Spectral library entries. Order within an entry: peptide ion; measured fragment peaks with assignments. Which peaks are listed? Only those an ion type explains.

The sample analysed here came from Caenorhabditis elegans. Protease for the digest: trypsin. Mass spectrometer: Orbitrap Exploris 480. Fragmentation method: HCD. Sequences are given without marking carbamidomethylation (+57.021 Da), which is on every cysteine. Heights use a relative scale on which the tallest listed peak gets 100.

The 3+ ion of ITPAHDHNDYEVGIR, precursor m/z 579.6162
136.075[4%] imm Y | 141.102[4%] internal PA-CO | 169.097[4%] internal PA | 175.118[11%] y1+ | 187.143[45%] a2+ |
215.138[26%] b2+ | 253.092[8%] internal HD | 306.153[7%] internal PAH | 345.222[10%] y3+ | 421.180[8%] internal PAHD |
444.291[19%] y4+ | 508.237[35%] y13+++ | 551.762[5%] y9++ | 573.331[15%] y5+ | 609.271[5%] y10++ |
668.804[5%] y11-H2O++ | 669.295[6%] y11-NH3++ | 677.806[30%] y11++ | 713.324[18%] y12++ | 736.392[16%] y6+ |
752.846[10%] y13-H2O++ | 761.850[100%] y13++ | 812.378[4%] y14++ | 851.423[8%] y7+ | 965.466[9%] y8+ |
1102.519[19%] y9+ | 1217.554[13%] y10+
Certainty: 99%

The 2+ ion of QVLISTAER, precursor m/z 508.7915
158.090[6%] y1-NH3+ | 175.118[33%] y1+ | 200.138[51%] a2+ | 210.123[24%] b2-H2O+ | 228.133[21%] b2+ |
323.206[13%] b3-H2O+ | 324.192[11%] b3-NH3+ | 341.219[12%] b3+ | 375.199[5%] y3+ | 476.247[19%] y4+ |
563.275[99%] y5+ | 676.360[58%] y6+ | 789.443[100%] y7+
Certainty: 99%

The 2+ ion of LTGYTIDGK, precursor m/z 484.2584
129.101[51%] y1-H2O+ | 130.086[6%] y1-NH3+ | 136.075[25%] imm Y | 147.112[20%] y1+ | 187.143[58%] a2+ |
197.127[15%] b2-H2O+ | 204.134[28%] y2+ | 215.138[36%] b2+ | 254.148[10%] b3-H2O+ | 319.160[32%] y3+ |
322.138[16%] internal TGY | 432.244[12%] y4+ | 533.294[22%] y5+ | 696.352[12%] y6+ | 753.374[100%] y7+
Certainty: 99%

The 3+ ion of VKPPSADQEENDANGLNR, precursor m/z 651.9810
175.118[17%] y1+ | 228.169[68%] b2+ | 230.075[12%] internal ND | 244.092[8%] internal DQ | 272.134[12%] y2-NH3+ |
289.162[25%] y2+ | 353.181[8%] internal PPSA | 402.244[11%] y3+ | 459.265[72%] y4+ | 468.207[40%] internal PPSAD |
556.285[12%] y5-NH3+ | 573.306[100%] y5+ | 644.343[73%] y6+ | 695.361[12%] b7+ | 742.346[7%] y7-NH3+ |
759.370[48%] y7+ | 806.399[9%] b8-NH3+ | 815.354[8%] y15++ | 815.859[12%] y15++ isotope | 823.426[11%] b8+ |
854.881[16%] y16-H2O++ | 855.367[69%] y16-NH3++ | 863.880[94%] y16++ | 873.411[61%] y8+ | 952.467[14%] b9+ |
985.427[14%] y9-NH3+ | 1002.450[27%] y9+ | 1081.514[10%] b10+ | 1131.499[8%] y10+ | 1648.724[8%] b16-NH3+
Certainty: 98%